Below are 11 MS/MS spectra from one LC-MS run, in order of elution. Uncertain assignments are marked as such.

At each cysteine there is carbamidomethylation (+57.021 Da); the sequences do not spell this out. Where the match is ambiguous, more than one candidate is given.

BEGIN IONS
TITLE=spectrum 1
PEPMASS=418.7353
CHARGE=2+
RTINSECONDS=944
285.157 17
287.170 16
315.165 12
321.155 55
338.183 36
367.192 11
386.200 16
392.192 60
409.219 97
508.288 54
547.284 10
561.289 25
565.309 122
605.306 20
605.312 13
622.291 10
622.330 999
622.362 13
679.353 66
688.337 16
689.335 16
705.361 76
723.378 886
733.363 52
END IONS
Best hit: ITGGVAYR (99%)
PTMs: none
Molecular formula: C37H61N11O11
Neutral mass: 835.456 Da
Fragment annotation: int(GGVA) 285.157, int(TGGV) 315.165, y2-NH3 321.155, y2 338.183, y3-NH3 392.192, y3 409.219, y4 508.288, y5 565.309, y6-NH3 605.306, y6 622.330, y7-H2O 705.361, y7 723.378

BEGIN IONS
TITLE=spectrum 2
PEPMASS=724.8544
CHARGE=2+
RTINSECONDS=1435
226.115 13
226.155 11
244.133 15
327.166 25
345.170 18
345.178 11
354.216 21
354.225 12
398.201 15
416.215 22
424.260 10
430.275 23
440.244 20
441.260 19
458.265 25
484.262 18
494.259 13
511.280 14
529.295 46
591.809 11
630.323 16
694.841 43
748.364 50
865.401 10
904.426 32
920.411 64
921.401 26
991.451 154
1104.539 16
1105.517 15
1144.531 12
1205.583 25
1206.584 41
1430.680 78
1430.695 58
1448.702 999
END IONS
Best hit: DKTIAGDWAGEASK (90%)
PTMs: none
Molecular formula: C62H97N17O23
Neutral mass: 1447.694 Da
Fragment annotation: b2 244.133, b3-H2O 327.166, b3 345.178, y4-H2O 416.215, b4 458.265, b5 529.295, y7 748.364, y9 920.411, y10 991.451, y11 1104.539, b11 1144.531, y12 1205.583, precursor 1448.702

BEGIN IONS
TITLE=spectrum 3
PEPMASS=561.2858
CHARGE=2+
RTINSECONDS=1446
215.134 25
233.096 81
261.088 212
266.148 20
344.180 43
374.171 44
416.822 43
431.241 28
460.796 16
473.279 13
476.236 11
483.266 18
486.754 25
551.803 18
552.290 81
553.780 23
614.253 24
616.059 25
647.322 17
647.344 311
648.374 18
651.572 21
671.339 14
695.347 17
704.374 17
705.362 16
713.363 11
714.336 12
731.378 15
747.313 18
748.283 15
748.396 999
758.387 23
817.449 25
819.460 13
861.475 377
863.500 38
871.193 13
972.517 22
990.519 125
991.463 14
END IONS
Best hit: unidentified
Neutral mass: 1120.557 Da

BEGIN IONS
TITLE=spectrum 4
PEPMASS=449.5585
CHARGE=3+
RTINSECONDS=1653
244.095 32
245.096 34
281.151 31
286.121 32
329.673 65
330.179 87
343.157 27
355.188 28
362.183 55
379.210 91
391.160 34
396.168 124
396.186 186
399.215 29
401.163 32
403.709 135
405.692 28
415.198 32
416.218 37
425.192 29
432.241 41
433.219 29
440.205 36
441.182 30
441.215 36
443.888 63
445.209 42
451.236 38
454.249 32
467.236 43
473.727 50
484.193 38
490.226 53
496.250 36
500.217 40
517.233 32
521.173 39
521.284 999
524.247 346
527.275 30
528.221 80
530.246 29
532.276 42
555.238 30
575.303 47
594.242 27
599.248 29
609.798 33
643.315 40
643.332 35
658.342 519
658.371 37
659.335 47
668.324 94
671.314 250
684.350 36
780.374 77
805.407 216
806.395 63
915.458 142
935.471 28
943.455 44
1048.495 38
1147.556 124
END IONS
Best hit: QAVDQFHAAFGR (99%)
PTMs: none
Molecular formula: C60H87N19O17
Neutral mass: 1345.654 Da
Fragment annotation: y6++ 329.673, int(VDQ) 343.157, y3-NH3 362.183, y3 379.210, int(DQF) 391.160, b4-H2O 396.186, y4-NH3 433.219, b8-H2O++ 440.205, precursor-NH3+++ 443.888, y8++ 467.236, int(VDQF) 490.226, y5 521.284, b5-H2O 524.247, int(DQFH) 528.221, y11++ 609.798, y6 658.342, b6-H2O 671.314, y7 805.407, y9 1048.495, y10 1147.556

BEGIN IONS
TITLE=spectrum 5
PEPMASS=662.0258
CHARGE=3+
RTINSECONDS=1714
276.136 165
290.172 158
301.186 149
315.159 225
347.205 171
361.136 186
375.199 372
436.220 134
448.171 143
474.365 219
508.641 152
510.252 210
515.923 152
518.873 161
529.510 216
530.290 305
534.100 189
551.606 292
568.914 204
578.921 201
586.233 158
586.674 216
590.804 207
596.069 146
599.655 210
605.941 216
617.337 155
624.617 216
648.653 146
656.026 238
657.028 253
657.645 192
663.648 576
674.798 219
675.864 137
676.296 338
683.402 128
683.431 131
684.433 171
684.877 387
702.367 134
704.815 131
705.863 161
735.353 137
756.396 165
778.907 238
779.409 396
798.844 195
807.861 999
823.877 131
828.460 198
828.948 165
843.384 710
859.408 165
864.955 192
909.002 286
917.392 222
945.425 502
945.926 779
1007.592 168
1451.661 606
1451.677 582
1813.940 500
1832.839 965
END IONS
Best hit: GISAVVRPAGVSGDTSGGGLAR (90%)
PTMs: none
Molecular formula: C82H142N28O29
Neutral mass: 1983.056 Da
Fragment annotation: y7 617.337, precursor-H2O+++ 656.026, b15-NH3++ 675.864, b7 683.431, b17++ 756.396, y17++ 778.907, y17++ iso1 779.409, y18++ 828.460, b11 1007.592, y20 1813.940

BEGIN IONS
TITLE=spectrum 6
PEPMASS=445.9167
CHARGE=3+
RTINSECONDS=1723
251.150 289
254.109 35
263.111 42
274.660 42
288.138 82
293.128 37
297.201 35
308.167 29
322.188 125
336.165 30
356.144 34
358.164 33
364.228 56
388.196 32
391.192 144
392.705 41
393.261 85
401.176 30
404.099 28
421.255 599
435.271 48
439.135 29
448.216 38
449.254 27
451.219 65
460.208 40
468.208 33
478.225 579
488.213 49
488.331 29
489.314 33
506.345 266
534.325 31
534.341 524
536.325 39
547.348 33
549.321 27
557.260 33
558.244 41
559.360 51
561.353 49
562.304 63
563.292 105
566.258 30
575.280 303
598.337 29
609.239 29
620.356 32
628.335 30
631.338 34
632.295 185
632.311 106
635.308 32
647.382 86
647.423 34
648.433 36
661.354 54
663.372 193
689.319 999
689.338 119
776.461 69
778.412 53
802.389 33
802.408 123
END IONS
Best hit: HIAVLLGGPSSER (99%)
PTMs: none
Molecular formula: C58H98N18O18
Neutral mass: 1334.728 Da
Fragment annotation: b2 251.150, y5++ 288.138, b3 322.188, y7-H2O++ 336.165, y3 391.192, y8-H2O++ 392.705, a4 393.261, b4 421.255, y4-H2O 460.208, y4 478.225, a5 506.345, b5 534.341, y5-H2O 557.260, y5-NH3 558.244, y5 575.280, y6 632.295, b6 647.423, y7 689.319, y8 802.408

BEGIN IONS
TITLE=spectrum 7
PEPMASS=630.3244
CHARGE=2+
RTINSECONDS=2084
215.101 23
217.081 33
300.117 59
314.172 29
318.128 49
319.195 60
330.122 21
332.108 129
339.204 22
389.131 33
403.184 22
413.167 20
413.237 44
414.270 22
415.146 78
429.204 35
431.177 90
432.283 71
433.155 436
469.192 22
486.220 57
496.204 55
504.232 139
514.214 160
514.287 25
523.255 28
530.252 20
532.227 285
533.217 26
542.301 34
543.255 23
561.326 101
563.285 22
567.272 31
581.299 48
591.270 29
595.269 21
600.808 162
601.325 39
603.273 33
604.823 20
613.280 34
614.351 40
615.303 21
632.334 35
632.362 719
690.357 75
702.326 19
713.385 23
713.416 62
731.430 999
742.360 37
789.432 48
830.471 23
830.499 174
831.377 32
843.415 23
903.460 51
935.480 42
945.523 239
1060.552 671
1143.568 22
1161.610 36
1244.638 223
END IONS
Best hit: VDAANVVDFGPR (90%)
PTMs: none
Molecular formula: C55H86N16O18
Neutral mass: 1258.634 Da
Fragment annotation: b2 215.101, y6 690.357, y7 789.432, y8 903.460

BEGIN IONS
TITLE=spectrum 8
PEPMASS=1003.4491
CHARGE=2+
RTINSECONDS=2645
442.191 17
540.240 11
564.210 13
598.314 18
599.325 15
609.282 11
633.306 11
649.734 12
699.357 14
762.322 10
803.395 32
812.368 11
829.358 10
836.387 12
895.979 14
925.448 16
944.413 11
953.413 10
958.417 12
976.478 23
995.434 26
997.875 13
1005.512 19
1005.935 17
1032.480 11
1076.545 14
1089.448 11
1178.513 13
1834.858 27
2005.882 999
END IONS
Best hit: TPDQSDLAEMDGLWNDAK (60%)
Neutral mass: 2004.884 Da
Fragment annotation: b4 442.191, y5 633.306, y7 803.395, y17-NH3++ 944.413, y10 1178.513, precursor 2005.882

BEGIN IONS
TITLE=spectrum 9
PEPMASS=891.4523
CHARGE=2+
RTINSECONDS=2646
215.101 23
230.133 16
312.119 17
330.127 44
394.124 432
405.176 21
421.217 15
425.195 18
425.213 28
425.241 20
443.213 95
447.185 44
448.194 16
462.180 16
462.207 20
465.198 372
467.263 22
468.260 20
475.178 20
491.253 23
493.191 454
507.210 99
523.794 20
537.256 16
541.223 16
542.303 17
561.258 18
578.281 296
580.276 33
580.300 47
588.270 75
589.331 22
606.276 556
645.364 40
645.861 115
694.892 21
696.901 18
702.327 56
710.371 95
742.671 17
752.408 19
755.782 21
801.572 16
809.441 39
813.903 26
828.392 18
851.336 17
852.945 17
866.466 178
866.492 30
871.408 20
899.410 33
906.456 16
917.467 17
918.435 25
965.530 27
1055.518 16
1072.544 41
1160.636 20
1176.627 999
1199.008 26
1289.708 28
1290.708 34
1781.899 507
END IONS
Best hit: YDDVLPNVGVSYELAK (99%)
PTMs: none
Molecular formula: C81H124N18O27
Neutral mass: 1780.890 Da
Fragment annotation: int(DV) 215.101, int(DDV) 330.127, b3 394.124, int(DVLP) 425.241, int(DDVL) 443.213, a4 465.198, int(PNVGV) 467.263, b4-H2O 475.178, b4 493.191, a5 578.281, y11-NH3++ 580.300, b5-H2O 588.270, b5 606.276, y12++ 645.364, y13++ 694.892, y6 710.371, y14++ 752.408, y7 809.441, y8 866.466, b8-NH3 899.410, y9 965.530, y11 1176.627, y12 1289.708, y12 iso1 1290.708, precursor 1781.899

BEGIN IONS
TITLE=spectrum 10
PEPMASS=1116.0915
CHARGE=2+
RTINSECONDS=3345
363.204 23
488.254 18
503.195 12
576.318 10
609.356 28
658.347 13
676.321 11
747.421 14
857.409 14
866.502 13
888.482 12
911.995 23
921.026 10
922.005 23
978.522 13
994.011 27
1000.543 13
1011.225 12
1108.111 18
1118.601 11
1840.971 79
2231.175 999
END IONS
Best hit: GYGLPIGEVISEGNVGLMQAVK (60%)
Neutral mass: 2230.168 Da
Fragment annotation: b5 488.254, y5 576.318, b7 658.347, y18-H2O++ 911.995, y18 1840.971, precursor 2231.175

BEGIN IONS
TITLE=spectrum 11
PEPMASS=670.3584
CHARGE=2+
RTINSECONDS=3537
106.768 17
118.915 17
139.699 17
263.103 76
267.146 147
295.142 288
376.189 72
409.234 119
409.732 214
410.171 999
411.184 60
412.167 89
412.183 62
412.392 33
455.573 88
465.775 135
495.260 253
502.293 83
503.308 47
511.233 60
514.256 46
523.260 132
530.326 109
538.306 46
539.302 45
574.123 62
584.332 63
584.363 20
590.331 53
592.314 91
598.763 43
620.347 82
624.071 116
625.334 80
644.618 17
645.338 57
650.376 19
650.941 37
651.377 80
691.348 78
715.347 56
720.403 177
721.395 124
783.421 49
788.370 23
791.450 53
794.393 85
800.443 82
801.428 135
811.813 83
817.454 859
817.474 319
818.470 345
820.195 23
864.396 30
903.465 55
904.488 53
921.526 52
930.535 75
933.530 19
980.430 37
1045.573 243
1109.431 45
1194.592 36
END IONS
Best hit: FFDLPAFVLDR (99%)
PTMs: none
Molecular formula: C66H94N14O16
Neutral mass: 1338.702 Da
Fragment annotation: int(FD) 263.103, a2 267.146, b2 295.142, int(FDL) 376.189, y7++ 409.234, b3 410.171, y8++ 465.775, a4 495.260, y4 502.293, b4 523.260, b6 691.348, y6 720.403, y7-NH3 800.443, y7 817.454, y8 930.535, y9 1045.573

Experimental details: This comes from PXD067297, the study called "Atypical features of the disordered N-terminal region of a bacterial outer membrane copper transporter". organism=Caulobacter vibrioides NA1000. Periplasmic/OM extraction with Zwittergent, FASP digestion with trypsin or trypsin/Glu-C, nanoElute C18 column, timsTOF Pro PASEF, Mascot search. Experimental condition: strain: NA1000; medium: PYE. The peptides come from proteins digested with trypsin. Measurements were performed with timsTOF Pro as the instrument.